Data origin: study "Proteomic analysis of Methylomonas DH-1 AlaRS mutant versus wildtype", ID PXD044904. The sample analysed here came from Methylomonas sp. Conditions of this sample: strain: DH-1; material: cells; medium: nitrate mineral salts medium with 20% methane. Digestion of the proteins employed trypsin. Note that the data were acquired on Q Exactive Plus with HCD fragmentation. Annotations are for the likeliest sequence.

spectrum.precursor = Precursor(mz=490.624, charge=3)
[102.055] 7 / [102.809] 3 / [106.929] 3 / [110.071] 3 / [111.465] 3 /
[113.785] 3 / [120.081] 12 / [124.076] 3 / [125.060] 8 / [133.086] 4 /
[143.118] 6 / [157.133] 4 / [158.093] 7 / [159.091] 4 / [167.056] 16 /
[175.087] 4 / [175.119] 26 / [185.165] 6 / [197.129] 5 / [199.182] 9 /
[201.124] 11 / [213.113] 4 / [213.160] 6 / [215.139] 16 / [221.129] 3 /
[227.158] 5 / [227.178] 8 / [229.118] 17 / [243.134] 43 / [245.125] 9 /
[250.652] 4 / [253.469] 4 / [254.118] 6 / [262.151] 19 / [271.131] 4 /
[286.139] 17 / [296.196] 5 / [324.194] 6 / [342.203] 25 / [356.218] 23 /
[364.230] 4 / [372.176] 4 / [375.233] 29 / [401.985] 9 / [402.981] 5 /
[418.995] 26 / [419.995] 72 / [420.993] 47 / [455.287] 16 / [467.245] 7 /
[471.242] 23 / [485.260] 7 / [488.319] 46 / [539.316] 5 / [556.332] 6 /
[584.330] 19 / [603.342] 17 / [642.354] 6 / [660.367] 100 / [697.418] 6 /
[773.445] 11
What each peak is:
imm E: 102.06
y1-NH3: 158.09
y1: 175.12
int. IV-CO: 185.17
int. II-CO: 199.18
int. LS: 201.12
int. IV: 213.16
a2: 215.14
int. II: 227.18
int. VE: 229.12
b2: 243.13
y2-NH3: 245.13
y2: 262.15
int. IGD: 286.14
int. EIV-H2O: 324.19
int. EIV: 342.20
b3: 356.22
y3: 375.23
b4: 455.29
int. EIVE: 471.24
y4: 488.32
a5: 556.33
b5: 584.33
y5: 603.34
y6-H2O: 642.35
y6: 660.37
b6: 697.42
y7: 773.45
Likeliest peptide: IEIVEIIGDLLSR
Estimated probability: 99%
Alternatives: none in contention
Modifications: none
Chemical formula: C66H116N16O21
Theoretical neutral mass: 1468.8501 Da
Share of listed intensity explained: 64%
Bond coverage: 11 of 12
Measured neutral mass: 1468.850 Da
Residues the ladder does not order: I1-E2